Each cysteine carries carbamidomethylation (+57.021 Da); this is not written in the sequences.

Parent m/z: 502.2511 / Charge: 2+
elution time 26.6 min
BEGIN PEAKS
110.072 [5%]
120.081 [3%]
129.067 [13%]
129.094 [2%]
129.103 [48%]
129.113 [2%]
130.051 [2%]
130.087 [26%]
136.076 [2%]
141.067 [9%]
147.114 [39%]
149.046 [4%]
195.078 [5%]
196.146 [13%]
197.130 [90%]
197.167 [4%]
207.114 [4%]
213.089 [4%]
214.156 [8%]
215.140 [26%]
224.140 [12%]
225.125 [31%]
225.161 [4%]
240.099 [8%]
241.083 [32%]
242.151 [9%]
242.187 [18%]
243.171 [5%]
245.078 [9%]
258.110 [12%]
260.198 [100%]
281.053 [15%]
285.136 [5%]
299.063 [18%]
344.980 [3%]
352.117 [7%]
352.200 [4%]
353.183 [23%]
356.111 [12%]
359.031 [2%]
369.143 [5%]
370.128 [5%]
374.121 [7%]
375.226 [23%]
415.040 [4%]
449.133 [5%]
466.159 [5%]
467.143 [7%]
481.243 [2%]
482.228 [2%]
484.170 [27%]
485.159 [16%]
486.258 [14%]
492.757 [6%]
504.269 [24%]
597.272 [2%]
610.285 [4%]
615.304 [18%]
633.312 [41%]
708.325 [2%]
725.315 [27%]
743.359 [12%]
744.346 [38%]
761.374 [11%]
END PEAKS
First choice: QLQEEDLK picked at isotope +1 (0.90)
Mods: none | Elemental formula: C42H71N11O17 | Neutral mass: 1002.488 Da (M+1 peak) | Residues the ladder does not order: Q1-L2
Peak identities:
BEGIN PEAKS
110.072 [5%] (none)
120.081 [3%] (none)
129.067 [13%] (none)
129.094 [2%] (none)
129.103 [48%] (y1-H2O)
129.113 [2%] (none)
130.051 [2%] (none)
130.087 [26%] (y1-NH3)
136.076 [2%] (none)
141.067 [9%] (none)
147.114 [39%] (y1)
149.046 [4%] (none)
195.078 [5%] (none)
196.146 [13%] (none)
197.130 [90%] (none)
197.167 [4%] (none)
207.114 [4%] (none)
213.089 [4%] (none)
214.156 [8%] (a2)
215.140 [26%] (none)
224.140 [12%] (b2-H2O)
225.125 [31%] (b2-NH3)
225.161 [4%] (none)
240.099 [8%] (int. QE-H2O)
241.083 [32%] (none)
242.151 [9%] (b2)
242.187 [18%] (y2-H2O)
243.171 [5%] (y2-NH3)
245.078 [9%] (int. ED)
258.110 [12%] (int. QE)
260.198 [100%] (y2)
281.053 [15%] (none)
285.136 [5%] (none)
299.063 [18%] (none)
344.980 [3%] (none)
352.117 [7%] (none)
352.200 [4%] (b3-H2O)
353.183 [23%] (b3-NH3)
356.111 [12%] (int. EED-H2O)
359.031 [2%] (none)
369.143 [5%] (none)
370.128 [5%] (none)
374.121 [7%] (int. EED)
375.226 [23%] (y3)
415.040 [4%] (none)
449.133 [5%] (none)
466.159 [5%] (none)
467.143 [7%] (none)
481.243 [2%] (b4-H2O)
482.228 [2%] (b4-NH3)
484.170 [27%] (none)
485.159 [16%] (none)
486.258 [14%] (y4-H2O)
492.757 [6%] (prec-H2O++)
504.269 [24%] (y4)
597.272 [2%] (none)
610.285 [4%] (b5-H2O)
615.304 [18%] (y5-H2O)
633.312 [41%] (y5)
708.325 [2%] (none)
725.315 [27%] (b6-H2O)
743.359 [12%] (y6-H2O)
744.346 [38%] (y6-NH3)
761.374 [11%] (y6)
END PEAKS

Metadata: Sample organism: Homo sapiens. The protease here was trypsin. Fragmented by HCD.